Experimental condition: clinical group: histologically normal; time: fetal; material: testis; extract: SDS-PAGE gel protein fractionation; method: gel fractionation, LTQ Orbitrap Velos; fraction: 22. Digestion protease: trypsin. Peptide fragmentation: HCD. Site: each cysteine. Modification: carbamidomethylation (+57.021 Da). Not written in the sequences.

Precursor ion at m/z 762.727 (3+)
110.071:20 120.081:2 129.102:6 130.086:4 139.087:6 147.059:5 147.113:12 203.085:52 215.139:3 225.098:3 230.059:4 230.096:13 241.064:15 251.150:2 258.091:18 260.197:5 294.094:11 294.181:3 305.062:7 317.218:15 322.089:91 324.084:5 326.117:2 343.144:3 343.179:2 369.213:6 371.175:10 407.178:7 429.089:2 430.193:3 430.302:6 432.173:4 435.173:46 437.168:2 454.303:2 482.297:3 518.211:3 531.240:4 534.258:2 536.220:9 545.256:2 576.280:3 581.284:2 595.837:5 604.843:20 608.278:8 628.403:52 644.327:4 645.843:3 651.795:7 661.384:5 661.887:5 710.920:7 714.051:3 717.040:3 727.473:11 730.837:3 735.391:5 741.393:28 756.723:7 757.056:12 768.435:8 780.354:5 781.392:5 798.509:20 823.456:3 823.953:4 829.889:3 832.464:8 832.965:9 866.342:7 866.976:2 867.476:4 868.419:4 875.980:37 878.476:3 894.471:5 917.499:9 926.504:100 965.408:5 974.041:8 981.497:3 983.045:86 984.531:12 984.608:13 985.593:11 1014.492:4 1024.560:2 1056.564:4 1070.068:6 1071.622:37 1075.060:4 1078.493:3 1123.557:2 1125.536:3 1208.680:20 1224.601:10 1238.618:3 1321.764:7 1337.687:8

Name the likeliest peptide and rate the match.
[+43.0058]-MM[+15.9949]ITSQDVLHSWAVPTLGLK
Chance of being right: 90%
Close rivals: [+43.0058]-M[+15.9949]MITSQDVLHSWAVPTLGLK (confidence 10%)

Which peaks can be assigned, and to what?
imm H at 110.071; y(1)-H2O at 129.102; y(1)-NH3 at 130.086; a(1) at 147.059; y(1) at 147.113; internal IT at 215.139; internal HS at 225.098; internal LH at 251.150; b(2)-CH4SO at 258.091; y(2) at 260.197; a(2) at 294.094; y(3) at 317.218; b(2) at 322.089; internal AVPT at 369.213; b(3)-CH4SO at 371.175; a(3) at 407.178; internal SQDV at 430.193; y(4) at 430.302; internal TSQD at 432.173; b(3) at 435.173; internal PTLGL at 482.297; b(4)-H2O at 518.211; b(4) at 536.220; y(11)-H2O++ at 595.837; y(11)++ at 604.843; b(10)++ at 608.278; y(6) at 628.403; b(11)++ at 651.795; y(12)++ at 661.384; y(12)++ isotope at 661.887; y(13)++ at 710.920; y(7) at 727.473; precursor-CH4SO+++ at 741.393; precursor-H2O+++ at 756.723; precursor-NH3+++ at 757.056; y(14)++ at 768.435; b(13)++ at 780.354; y(8) at 798.509; y(15)-H2O++ at 823.456; y(15)-NH3++ at 823.953; b(14)++ at 829.889; y(15)++ at 832.464; y(15)++ isotope at 832.965; b(7) at 866.342; y(16)-H2O++ at 866.976; y(16)-H2O++ isotope at 867.476; y(16)++ at 875.980; y(17)-H2O++ at 917.499; y(17)++ at 926.504; b(8) at 965.408; y(18)-H2O++ at 974.041; y(18)++ at 983.045; b(9)-CH4SO at 1014.492; y(19)-CH4SO++ at 1024.560; y(19)++ at 1056.564; y(10) at 1071.622; b(9) at 1078.493; y(11) at 1208.680; y(12) at 1321.764

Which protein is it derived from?
Cytochrome c oxidase subunit 2 (MT-CO2, P00403), residues 152 to 171.

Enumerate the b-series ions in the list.
b2, b3, b4, b7, b8, b9, b10, b11, b13 and b14.